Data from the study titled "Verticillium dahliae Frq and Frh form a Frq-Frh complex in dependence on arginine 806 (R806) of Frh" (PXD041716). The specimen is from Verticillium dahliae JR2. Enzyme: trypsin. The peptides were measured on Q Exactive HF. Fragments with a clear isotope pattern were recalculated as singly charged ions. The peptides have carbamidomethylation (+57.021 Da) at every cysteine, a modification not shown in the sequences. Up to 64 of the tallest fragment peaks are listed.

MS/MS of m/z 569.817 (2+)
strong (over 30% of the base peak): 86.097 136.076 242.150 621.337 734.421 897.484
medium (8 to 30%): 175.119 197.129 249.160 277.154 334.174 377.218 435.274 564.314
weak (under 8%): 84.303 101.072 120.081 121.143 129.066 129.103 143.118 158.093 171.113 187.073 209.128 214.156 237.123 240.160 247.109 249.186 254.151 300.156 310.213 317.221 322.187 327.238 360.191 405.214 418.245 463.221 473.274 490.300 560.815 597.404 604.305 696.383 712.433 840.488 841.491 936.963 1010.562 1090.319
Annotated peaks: L/I immonium (86.097); a2 (101.072); F immonium (120.081); b2 (129.066); Y immonium (136.076); GL-CO internal (143.118); y1-NH3 (158.093); GL internal (171.113); y1 (175.119); GE internal (187.073); a3 (214.156); b3 (242.150); LY-CO internal (249.160); LY internal (277.154); LGE internal (300.156); y2 (322.187); GLY internal (334.174); a4 (377.218); b4 (405.214); y3-NH3 (418.245); y3 (435.274); YLGE internal (463.221); prec-H2O++ (560.815); y4 (564.314); y5-NH3 (604.305); y5 (621.337); y6 (734.421); y7 (897.484); y8 (1010.562)
Best match: AGLYLGEIFR (99%)
Modified residues: none
Formula: C54H83N13O14
Cleavages seen: 8 of 9
Peptide ends: one end was not made by the enzyme